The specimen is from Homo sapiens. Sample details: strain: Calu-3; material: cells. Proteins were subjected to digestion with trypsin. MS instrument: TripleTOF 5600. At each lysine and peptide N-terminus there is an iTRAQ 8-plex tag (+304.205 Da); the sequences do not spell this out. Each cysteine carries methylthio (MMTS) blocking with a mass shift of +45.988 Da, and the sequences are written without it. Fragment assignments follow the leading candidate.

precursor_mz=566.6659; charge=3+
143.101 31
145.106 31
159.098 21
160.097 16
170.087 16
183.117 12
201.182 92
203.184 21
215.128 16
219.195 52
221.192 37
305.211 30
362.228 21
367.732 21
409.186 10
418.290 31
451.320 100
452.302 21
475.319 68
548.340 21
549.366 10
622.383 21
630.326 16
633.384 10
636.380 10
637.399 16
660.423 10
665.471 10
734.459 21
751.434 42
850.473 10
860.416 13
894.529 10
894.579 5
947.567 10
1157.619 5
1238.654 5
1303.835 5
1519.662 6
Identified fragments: y1 = 451.32, y2 = 637.40, y3 = 734.46, y3(2+) = 367.73, y5 = 947.57, b2 = 475.32, b3 = 622.38, b4 = 751.43, whole tag = 305.21
Hits:
* GLFEVNPWK - 99%
PTMs: only the fixed ones; Formula: C67[13C]14H124N18[15N]2O19; Calculated mass: 1696.9762 Da; Error: -0.2 ppm; Matched intensity: 36%; Source protein: Adipocyte plasma membrane-associated protein (APMAP, Q9HDC9); Measured neutral mass: 1696.976 Da; Order not shown by the fragments: G1-L2, V5-N6